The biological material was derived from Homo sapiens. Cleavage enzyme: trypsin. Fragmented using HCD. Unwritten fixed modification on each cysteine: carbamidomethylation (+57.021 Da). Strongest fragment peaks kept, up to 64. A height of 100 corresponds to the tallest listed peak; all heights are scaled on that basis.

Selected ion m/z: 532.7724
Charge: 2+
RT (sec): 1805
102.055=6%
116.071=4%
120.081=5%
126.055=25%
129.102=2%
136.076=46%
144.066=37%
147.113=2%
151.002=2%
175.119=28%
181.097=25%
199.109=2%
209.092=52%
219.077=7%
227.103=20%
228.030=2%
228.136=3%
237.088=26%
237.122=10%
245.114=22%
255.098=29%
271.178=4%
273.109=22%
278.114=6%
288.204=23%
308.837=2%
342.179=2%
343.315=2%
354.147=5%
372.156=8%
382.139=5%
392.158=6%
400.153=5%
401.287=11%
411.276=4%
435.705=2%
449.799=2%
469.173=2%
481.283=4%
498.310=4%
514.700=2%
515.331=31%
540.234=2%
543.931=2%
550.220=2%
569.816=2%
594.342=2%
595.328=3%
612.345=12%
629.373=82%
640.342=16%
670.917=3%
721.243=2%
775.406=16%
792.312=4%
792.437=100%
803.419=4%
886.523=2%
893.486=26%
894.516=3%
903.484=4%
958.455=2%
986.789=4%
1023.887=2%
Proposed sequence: (ac)-ETYNNIIR - firm, 99%
Elemental formula: C46H73N13O16
Monoisotopic mass: 1063.5298 Da
Backbone bonds with an ion: 7 of 7
Protein: Mucin-5AC (MUC5AC, P98088)
Species: Homo sapiens
Measured neutral mass: 1063.530 Da
Residues the ladder does not order: none
Matched peaks:
  102.055 immonium E
  136.076 immonium Y
  144.066 a1
  175.119 y1
  228.136 int(NI)
  245.114 a2
  255.098 b2-H2O
  271.178 y2-NH3
  273.109 b2
  278.114 int(YN)
  288.204 y2
  342.179 int(NNI)
  392.158 int(YNN)
  401.287 y3
  515.331 y4
  550.220 b4
  612.345 y5-NH3
  629.373 y5
  775.406 y6-NH3
  792.437 y6
  893.486 y7